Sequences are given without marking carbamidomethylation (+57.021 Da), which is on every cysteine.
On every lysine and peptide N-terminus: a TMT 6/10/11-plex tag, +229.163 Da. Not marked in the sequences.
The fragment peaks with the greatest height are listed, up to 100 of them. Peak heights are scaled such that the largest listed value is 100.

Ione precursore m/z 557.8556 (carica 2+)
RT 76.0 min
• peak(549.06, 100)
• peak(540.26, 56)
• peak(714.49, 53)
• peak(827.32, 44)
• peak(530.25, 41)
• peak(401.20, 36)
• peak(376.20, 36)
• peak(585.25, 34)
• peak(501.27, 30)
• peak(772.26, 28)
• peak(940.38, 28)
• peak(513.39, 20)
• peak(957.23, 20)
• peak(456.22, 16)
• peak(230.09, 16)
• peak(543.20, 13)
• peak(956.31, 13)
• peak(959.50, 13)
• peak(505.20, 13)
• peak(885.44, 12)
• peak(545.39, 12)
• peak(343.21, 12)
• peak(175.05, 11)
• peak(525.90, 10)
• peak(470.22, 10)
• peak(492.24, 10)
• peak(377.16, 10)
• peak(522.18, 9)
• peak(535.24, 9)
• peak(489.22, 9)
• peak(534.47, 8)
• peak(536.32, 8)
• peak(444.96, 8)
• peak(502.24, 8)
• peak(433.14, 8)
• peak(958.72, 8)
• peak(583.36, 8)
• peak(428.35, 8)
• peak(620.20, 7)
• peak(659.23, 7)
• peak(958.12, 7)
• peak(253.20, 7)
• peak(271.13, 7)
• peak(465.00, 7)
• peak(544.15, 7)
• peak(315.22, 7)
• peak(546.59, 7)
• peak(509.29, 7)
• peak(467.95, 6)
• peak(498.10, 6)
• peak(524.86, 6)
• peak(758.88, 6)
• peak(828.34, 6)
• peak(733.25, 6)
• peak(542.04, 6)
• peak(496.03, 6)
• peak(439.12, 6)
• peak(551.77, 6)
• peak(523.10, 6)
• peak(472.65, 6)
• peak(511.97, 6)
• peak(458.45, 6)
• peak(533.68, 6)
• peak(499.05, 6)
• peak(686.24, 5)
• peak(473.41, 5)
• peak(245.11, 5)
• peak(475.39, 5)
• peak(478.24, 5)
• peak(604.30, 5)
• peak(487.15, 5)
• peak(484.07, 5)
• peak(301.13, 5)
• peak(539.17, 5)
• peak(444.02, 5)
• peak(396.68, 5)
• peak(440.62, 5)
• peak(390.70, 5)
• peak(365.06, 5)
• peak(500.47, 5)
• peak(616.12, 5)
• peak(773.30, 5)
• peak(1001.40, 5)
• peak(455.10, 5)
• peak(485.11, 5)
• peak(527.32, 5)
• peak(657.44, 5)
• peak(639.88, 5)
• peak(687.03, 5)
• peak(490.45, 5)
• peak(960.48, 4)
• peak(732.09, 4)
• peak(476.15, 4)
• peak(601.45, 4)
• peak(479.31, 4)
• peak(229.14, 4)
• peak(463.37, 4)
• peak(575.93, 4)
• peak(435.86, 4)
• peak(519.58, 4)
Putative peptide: ILEELLR
Confidence in the match: more likely than not
Also possible: LLEELLR, less likely
Leucine and isoleucine cannot be told apart here.
Observed mass: 1113.697 Da
What each peak is for the leading candidate:
175.05 → y1 +R
401.20 → y3 +LL
530.25 → y4 +E
659.23 → y5 +E
772.26 → y6 +L
343.21 → b1 +I
456.22 → b2 +L
585.25 → b3 +E
714.49 → b4 +E
827.32 → b5 +L
940.38 → b6 +L
315.22 → a1
549.06 → precursor-H2O 2+
773.30 → y6 13C
828.34 → b5 13C

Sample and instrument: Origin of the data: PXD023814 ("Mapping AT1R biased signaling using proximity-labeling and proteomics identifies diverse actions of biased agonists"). Material from Homo sapiens was analysed. Digestion was done with trypsin. Note that fragmentation was by CID. Fragment m/z values are accurate only to about 0.5.